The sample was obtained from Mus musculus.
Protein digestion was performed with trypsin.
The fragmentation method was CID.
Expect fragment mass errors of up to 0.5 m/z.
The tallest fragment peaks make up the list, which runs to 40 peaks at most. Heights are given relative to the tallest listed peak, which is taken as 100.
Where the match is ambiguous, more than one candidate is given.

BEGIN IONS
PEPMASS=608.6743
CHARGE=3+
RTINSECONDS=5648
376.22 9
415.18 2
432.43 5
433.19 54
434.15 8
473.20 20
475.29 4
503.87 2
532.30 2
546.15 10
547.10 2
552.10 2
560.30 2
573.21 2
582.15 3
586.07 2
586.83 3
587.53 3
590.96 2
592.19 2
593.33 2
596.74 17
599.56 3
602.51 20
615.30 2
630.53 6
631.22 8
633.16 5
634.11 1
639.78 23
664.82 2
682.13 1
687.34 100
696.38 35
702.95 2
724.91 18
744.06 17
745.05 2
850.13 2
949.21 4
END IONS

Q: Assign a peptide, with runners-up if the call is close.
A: [TMT6plex]-C[Carbamidomethyl]AEIFVGGQSIGK[TMT6plex]
Estimated confidence: high, 99%
Lower-ranked matches: nothing close

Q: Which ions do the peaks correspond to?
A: {"376.22": "y1", "415.18": "y2-18", "433.19": "y2", "434.15": "y2 isotope", "475.29": "b6^2+", "532.30": "b8^2+", "546.15": "y3", "547.10": "y3 isotope", "596.74": "b9^2+", "602.51": "precursor-18^3+", "615.30": "y4-18", "633.16": "y4", "634.11": "y4 isotope", "639.78": "b10^2+", "687.34": "b11-18^2+", "696.38": "b11^2+", "724.91": "b12^2+", "949.21": "b6"}

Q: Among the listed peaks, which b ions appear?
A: b6, b8, b9, b10, b11 and b12.

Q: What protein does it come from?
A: Phenylalanine--tRNA ligase beta subunit (Farsb, Q9WUA2), residues 548 to 560.

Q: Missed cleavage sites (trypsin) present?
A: None.

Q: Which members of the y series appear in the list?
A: y1, y2, y3 and y4.